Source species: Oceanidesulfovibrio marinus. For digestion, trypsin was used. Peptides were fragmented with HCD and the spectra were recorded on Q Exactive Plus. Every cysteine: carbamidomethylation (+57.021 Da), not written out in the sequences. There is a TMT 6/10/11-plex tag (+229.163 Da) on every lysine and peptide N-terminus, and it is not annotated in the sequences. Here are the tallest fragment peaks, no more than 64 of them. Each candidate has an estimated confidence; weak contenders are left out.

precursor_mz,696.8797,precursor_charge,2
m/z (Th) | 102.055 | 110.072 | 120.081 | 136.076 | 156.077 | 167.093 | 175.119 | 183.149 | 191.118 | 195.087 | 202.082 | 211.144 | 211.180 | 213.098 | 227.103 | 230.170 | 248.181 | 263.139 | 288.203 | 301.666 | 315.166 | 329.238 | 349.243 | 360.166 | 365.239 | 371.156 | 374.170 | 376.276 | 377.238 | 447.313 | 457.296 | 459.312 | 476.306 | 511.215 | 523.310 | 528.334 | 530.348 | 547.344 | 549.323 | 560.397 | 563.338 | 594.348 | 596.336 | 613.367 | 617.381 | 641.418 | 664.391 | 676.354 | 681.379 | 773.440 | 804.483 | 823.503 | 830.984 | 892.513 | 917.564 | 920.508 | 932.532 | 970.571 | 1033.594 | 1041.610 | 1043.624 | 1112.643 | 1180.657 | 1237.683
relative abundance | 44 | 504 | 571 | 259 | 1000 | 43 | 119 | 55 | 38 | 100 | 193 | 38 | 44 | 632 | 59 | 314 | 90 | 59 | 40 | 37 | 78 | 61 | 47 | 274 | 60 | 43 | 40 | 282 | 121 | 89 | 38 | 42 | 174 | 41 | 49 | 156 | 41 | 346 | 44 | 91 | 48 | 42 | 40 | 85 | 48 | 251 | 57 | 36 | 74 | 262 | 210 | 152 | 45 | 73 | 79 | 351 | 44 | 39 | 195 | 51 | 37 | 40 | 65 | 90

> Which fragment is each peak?
immonium E 102.06, immonium H 110.07, immonium F 120.08, y1 156.08, y2-H2O 195.09, y2 213.10, int PE 227.10, tag ion 230.17, a1 349.24, y3 360.17, int PEF 374.17, b1 377.24, b2 476.31, b3 547.34, b5 773.44, a6 892.51, b6 920.51, b7 1033.59, b8 1180.66, b9 1237.68

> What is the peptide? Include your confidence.
FVAPEFIFGH
Confidence: 0.99
Next best: none

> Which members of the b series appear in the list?
b1, b2, b3, b5, b6, b7, b8 and b9.